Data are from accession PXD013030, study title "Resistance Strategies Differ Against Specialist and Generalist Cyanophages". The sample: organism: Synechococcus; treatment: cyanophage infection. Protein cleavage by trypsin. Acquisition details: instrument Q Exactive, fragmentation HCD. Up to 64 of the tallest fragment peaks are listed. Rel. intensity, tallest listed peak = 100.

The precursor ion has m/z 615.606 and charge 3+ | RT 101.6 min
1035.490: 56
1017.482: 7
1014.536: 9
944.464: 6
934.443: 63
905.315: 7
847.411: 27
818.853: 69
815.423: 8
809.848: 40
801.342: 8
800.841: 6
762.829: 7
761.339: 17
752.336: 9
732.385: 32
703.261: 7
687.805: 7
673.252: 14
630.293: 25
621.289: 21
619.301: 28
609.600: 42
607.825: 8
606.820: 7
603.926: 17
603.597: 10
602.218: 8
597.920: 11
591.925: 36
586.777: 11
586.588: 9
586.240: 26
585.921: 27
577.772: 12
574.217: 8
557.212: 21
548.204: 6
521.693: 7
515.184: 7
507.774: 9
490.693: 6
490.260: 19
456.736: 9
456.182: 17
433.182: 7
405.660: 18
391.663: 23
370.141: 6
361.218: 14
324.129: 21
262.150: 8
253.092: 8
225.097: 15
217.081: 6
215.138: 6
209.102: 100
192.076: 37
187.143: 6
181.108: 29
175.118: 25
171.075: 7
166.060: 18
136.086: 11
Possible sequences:
  AHDFDSHTSDLEEVSR (very strong)
PTMs: none
Calculated mass: 1843.7973 Da
Intensity explained: 71%
Bond coverage: 15 of 15
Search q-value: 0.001
Order not shown by the fragments: none
What each peak is: 175.118 (y1 +R) | 262.150 (y2 +S) | 361.218 (y3 +V) | 490.260 (y4 +E) | 619.301 (y5 +E) | 732.385 (y6 +L) | 847.411 (y7 +D) | 934.443 (y8 +S) | 1035.490 (y9 +T) | 586.777 (y10(2+) +H) | 630.293 (y11(2+) +S) | 687.805 (y12(2+) +D) | 761.339 (y13(2+) +F) | 818.853 (y14(2+) +D) | 591.925 (y15(3+) +H) | 209.102 (b2 +AH) | 324.129 (b3 +D) | 673.252 (b6 +FDS) | 405.660 (b7(2+) +H) | 456.182 (b8(2+) +T) | 557.212 (b10(2+) +SD) | 1017.482 (y9-H2O) | 577.772 (y10-H2O(2+)) | 621.289 (y11-H2O(2+)) | 752.336 (y13-H2O(2+)) | 809.848 (y14-H2O(2+)) | 490.693 (b9-H2O(2+)) | 548.204 (b10-H2O(2+)) | 181.108 (a2) | 609.600 (prec-H2O(3+)) | 225.097 (internal-SH) | 253.092 (internal-HD) | 515.184 (internal-HDFD)